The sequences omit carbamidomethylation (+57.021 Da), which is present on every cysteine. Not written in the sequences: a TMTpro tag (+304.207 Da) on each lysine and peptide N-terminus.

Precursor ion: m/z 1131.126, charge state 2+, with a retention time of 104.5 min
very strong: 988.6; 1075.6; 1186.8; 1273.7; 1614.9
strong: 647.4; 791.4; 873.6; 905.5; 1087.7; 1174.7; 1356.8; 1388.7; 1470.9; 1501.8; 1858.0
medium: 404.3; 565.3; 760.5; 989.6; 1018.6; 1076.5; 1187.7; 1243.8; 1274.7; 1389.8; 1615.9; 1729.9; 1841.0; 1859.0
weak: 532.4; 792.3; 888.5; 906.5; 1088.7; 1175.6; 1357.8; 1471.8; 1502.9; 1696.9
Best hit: VQDLLDVVGLNPEYINR - 99%
Modified residues: only the fixed ones
Explained intensity: 100%
Bond coverage: 12 of 16
Taxon: Streptomyces formicae
Order not fixed by the main ion series: P12-E13, Y14-R17
Annotation: 565.3 = y4, 791.4 = y6, 905.5 = y7, 1018.6 = y8, 1075.6 = y9, 1174.7 = y10, 1273.7 = y11, 1388.7 = y12, 1501.8 = y13, 1614.9 = y14, 1729.9 = y15, 1858.0 = y16, 404.3 = b1, 532.4 = b2, 647.4 = b3, 760.5 = b4, 873.6 = b5, 988.6 = b6, 1087.7 = b7, 1186.8 = b8, 1243.8 = b9, 1356.8 = b10, 1470.9 = b11, 1696.9 = b13, 888.5 = y7-17, 1841.0 = y16-17, 792.3 = y6 isotope, 906.5 = y7 isotope, 989.6 = b6 isotope, 1076.5 = y9 isotope, 1088.7 = b7 isotope, 1175.6 = y10 isotope, 1187.7 = b8 isotope, 1274.7 = y11 isotope, 1357.8 = b10 isotope, 1389.8 = y12 isotope, 1471.8 = b11 isotope, 1502.9 = y13 isotope, 1615.9 = y14 isotope, 1859.0 = y16 isotope

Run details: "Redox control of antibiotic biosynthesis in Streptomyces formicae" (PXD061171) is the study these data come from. The origin of the sample is Streptomyces formicae. The sample: material: whole-cell biomass; medium: SFM agar; time: 5 days growth. Digestion enzyme: trypsin. Instrument used: Orbitrap Eclipse. Fragmentation used: CID. Expect fragment mass errors of up to 0.5 m/z.